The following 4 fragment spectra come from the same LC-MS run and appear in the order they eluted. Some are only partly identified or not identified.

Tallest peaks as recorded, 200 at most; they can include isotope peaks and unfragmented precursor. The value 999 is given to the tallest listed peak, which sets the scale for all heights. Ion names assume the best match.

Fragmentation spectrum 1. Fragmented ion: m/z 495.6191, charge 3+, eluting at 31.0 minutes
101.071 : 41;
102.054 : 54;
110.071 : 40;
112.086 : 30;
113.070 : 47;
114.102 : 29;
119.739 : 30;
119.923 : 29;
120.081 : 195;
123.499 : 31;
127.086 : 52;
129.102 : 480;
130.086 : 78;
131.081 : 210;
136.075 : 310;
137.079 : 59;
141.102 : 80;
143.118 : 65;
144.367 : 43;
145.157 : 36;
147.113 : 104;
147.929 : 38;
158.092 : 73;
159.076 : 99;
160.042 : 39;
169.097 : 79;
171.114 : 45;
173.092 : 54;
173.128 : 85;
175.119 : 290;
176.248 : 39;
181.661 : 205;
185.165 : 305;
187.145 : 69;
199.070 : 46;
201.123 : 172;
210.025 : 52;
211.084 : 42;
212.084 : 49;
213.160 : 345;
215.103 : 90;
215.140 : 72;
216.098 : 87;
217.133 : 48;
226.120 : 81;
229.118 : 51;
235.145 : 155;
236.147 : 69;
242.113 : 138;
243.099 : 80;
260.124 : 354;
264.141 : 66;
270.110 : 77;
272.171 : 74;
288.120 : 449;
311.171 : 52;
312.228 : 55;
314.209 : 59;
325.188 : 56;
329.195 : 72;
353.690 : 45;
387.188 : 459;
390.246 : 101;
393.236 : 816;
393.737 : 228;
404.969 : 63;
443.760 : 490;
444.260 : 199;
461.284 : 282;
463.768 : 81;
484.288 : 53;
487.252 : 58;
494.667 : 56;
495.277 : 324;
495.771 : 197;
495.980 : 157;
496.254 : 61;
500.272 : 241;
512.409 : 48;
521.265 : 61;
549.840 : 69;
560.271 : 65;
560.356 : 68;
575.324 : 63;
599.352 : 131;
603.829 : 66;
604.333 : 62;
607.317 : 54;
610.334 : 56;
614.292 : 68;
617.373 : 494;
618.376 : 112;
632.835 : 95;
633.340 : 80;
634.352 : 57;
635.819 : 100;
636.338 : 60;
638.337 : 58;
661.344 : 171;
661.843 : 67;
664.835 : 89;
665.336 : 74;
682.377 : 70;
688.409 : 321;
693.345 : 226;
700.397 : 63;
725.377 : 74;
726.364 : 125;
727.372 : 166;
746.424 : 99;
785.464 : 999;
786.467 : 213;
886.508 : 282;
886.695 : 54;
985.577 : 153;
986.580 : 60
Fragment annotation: 175.12 is y1, 390.25 is y3, 461.28 is y4, 560.36 is y5, 617.37 is y6, 688.41 is y7, 785.46 is y8, 393.24 is y8^2+, 886.51 is y9, 443.76 is y9^2+, 985.58 is y10, 549.84 is y11^2+, 159.08 is b1, 288.12 is b2, 387.19 is b3, 500.27 is b4, 700.40 is b6, 158.09 is y1-NH3, 272.17 is y5-NH3^2+, 484.29 is y10-H2O^2+, 270.11 is b2-H2O, 682.38 is b6-H2O, 131.08 is a1, 260.12 is a2, 141.10 is PA-CO internal, 143.12 is VA-CO internal, 169.10 is PA internal, 171.11 is VA internal, 173.13 is VT-CO internal, 185.17 is VL-CO internal, 201.12 is VT internal, 213.16 is VL internal, 226.12 is PAG internal, 229.12 is EV internal, 312.23 is VLV internal, 314.21 is LVT internal, 325.19 is PAGV internal, 102.05 is imm. E, 112.09 is imm. R-NH3, 393.74 is y8^2+ isotope, 444.26 is y9^2+ isotope, 618.38 is y6 isotope, 786.47 is y8 isotope, 986.58 is y10 isotope
Suggested sequence: (cam)-TEVLVTPAGVASKR
Assignment confidence: fair, 75%
Other candidates: TE(cam)VLVTPAGVASKR, speculative, 15%
The peaks do not settle the modification site.

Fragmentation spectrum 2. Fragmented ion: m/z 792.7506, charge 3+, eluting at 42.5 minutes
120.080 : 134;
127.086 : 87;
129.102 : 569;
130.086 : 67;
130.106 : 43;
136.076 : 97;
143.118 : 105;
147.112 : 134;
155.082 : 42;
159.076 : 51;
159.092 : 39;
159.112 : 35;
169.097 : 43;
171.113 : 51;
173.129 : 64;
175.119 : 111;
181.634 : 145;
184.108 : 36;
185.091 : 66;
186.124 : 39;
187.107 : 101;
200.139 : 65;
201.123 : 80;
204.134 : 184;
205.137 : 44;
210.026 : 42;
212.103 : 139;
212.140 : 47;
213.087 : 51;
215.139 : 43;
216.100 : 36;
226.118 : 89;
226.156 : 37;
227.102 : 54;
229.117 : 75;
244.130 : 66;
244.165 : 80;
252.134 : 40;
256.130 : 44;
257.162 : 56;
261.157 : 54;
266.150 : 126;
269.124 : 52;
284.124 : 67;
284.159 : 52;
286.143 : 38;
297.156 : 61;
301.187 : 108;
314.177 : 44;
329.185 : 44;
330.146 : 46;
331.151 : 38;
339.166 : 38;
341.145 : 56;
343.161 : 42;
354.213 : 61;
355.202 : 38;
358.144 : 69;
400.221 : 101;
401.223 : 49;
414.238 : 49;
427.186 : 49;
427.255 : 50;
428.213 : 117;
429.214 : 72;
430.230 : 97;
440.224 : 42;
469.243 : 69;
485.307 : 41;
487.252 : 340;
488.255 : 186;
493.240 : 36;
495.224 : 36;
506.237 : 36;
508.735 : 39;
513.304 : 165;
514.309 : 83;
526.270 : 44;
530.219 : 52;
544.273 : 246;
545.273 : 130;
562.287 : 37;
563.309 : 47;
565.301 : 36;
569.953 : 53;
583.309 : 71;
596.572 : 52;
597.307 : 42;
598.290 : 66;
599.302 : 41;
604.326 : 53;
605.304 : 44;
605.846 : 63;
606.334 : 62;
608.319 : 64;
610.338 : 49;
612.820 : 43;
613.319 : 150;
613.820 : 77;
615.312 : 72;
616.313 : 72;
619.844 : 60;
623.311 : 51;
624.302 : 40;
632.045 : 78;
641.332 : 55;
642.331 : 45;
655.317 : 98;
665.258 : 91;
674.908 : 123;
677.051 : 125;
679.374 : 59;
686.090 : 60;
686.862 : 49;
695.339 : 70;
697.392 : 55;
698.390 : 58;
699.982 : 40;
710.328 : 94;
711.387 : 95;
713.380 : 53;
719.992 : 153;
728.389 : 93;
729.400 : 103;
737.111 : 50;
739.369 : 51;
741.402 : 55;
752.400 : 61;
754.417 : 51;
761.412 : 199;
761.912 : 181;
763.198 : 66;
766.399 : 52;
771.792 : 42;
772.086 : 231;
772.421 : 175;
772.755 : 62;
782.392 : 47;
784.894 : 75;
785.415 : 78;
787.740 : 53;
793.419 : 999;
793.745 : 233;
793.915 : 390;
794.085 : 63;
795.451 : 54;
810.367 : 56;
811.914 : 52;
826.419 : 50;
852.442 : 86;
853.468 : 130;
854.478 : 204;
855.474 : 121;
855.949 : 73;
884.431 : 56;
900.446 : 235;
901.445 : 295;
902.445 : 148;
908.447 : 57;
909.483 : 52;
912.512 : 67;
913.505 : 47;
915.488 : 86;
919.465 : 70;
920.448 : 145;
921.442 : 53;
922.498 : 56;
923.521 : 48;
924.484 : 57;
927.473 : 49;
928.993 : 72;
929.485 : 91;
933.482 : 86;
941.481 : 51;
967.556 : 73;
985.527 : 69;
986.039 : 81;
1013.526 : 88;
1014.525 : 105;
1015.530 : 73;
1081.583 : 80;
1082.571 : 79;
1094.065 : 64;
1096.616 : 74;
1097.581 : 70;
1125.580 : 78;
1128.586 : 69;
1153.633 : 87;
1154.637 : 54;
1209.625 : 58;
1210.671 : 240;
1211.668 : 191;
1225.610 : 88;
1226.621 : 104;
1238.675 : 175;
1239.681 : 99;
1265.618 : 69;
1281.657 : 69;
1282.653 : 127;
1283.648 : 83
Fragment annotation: 147.11 is y1, 204.13 is y2, 430.23 is y4, 487.25 is y5, 244.13 is y5^2+, 615.31 is y6, 728.39 is y7, 900.45 is y8, 1013.53 is y9, 612.82 is y11^2+, 1281.66 is y12, 641.33 is y12^2+, 414.24 is b4, 513.30 is b5, 697.39 is b7, 853.47 is b9, 129.10 is y1-H2O, 130.09 is y1-NH3, 186.12 is y2-H2O, 187.11 is y2-NH3, 469.24 is y5-H2O, 597.31 is y6-H2O, 598.29 is y6-NH3, 782.39 is y15-NH3^2+, 679.37 is b7-H2O, 485.31 is a5, 130.11 is y1-H2O isotope, 205.14 is y2 isotope, 488.26 is y5 isotope, 514.31 is b5 isotope, 1014.53 is y9 isotope, 1015.53 is y9 2nd isotope
Suggested sequence: IKGDVPSVGLEGPNID(cam)LQGPEGK
Assignment confidence: fair, 65%
Other candidates: IKGDVPSVGLEGPNIDLQGPE(cam)GK, speculative, 5%
The peaks do not settle the modification site.

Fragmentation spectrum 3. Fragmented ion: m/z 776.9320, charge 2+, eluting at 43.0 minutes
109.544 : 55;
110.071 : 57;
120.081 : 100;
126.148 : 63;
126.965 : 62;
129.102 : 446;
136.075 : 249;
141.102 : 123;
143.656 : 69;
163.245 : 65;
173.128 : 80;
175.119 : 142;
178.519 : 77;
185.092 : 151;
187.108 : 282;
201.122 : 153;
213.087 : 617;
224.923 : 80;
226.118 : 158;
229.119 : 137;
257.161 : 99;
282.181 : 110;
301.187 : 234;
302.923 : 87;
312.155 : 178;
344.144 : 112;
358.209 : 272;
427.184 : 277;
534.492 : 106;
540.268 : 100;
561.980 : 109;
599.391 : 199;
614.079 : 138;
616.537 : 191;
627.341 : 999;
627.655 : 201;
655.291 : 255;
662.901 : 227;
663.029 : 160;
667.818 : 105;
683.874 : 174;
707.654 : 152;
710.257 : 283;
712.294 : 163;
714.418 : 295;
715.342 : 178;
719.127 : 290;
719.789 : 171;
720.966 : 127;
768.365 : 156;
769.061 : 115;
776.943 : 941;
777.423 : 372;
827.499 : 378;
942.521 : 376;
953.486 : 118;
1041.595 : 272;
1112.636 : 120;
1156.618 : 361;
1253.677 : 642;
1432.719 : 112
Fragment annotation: 301.19 is y3, 599.39 is y5, 714.42 is y6, 827.50 is y7, 942.52 is y8, 1041.60 is y9, 1156.62 is y10, 1253.68 is y11, 627.34 is y11^2+, 683.87 is y12^2+, 187.11 is b2, 129.10 is y1-H2O, 282.18 is b3-H2O, 312.16 is PDV internal, 344.14 is DLD internal, 427.18 is PDVD internal, 540.27 is PDVDL internal, 655.29 is PDVDLD internal
Suggested sequence: VSLPDVDLDLK(cam)GPK
Assignment confidence: tentative, 40%

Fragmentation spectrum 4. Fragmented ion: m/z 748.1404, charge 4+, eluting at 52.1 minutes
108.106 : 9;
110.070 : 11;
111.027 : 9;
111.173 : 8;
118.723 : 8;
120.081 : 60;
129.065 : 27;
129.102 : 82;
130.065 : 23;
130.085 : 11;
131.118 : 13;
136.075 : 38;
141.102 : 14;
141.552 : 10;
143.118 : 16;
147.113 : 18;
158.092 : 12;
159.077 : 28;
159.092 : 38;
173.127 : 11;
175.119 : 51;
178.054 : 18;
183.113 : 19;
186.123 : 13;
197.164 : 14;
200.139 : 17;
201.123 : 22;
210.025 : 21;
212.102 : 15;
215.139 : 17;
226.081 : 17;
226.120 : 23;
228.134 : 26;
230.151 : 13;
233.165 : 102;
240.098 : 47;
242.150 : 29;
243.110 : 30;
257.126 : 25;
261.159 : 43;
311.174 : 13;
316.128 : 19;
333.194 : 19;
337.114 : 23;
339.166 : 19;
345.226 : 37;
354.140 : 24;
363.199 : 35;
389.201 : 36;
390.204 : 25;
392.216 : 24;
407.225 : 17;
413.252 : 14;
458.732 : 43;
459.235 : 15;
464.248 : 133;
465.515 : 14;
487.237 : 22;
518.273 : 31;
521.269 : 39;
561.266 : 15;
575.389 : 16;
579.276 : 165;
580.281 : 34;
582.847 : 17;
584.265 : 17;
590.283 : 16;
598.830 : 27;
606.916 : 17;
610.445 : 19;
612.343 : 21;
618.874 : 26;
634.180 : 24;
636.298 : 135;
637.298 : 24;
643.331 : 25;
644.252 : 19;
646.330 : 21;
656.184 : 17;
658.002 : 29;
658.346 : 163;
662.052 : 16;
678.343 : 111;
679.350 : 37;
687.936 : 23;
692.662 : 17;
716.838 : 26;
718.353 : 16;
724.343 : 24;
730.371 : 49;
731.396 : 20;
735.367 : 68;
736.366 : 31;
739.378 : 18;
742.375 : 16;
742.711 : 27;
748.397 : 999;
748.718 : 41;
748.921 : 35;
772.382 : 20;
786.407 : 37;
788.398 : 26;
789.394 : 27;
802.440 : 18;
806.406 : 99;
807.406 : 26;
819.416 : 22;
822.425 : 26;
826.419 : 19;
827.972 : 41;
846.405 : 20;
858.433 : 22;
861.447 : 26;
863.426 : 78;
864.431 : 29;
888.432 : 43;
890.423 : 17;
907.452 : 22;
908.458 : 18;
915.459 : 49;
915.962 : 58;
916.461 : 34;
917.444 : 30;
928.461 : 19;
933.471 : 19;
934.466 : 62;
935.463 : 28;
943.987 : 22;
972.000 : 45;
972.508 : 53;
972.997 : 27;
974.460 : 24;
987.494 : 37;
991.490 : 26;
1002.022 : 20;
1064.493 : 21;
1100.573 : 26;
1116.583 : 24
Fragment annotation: 175.12 is y1, 363.20 is y3, 464.25 is y4, 579.28 is y5, 678.34 is y6, 806.41 is y7, 934.47 is y8, 1002.02 is y16^2+, 261.16 is b2, 646.33 is b5, 888.43 is b7, 987.49 is b8, 1100.57 is b9, 822.43 is b13^2+, 915.46 is b14^2+, 972.00 is b15^2+, 158.09 is y1-NH3, 561.27 is y5-H2O, 788.40 is y7-H2O, 917.44 is y8-NH3, 458.73 is y8-H2O^2+, 233.17 is a2, 120.08 is imm. F, 159.09 is imm. W, 459.24 is y8-H2O^2+ isotope, 580.28 is y5 isotope, 679.35 is y6 isotope, 789.39 is y7-H2O isotope, 807.41 is y7 isotope, 915.96 is b14^2+ isotope, 916.46 is b14^2+ 2nd isotope, 935.46 is y8 isotope, 972.51 is b15^2+ isotope
Suggested sequence: FLEQQNQVLQTKWE(cam)LLQQVDTSTR
Assignment confidence: tentative, 40%
Other candidates: FLEQQNQVLQTKWELLQQVD(cam)TSTR, speculative, 15%; FLEQQNQVLQTK(cam)WELLQQVDTSTR, speculative, 10%
The peaks do not settle the modification site.

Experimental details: The sample comes from Mus musculus. Peptides were produced with trypsin as the protease. The peptide ions were fragmented by HCD; the mass spectrometer was Orbitrap Eclipse.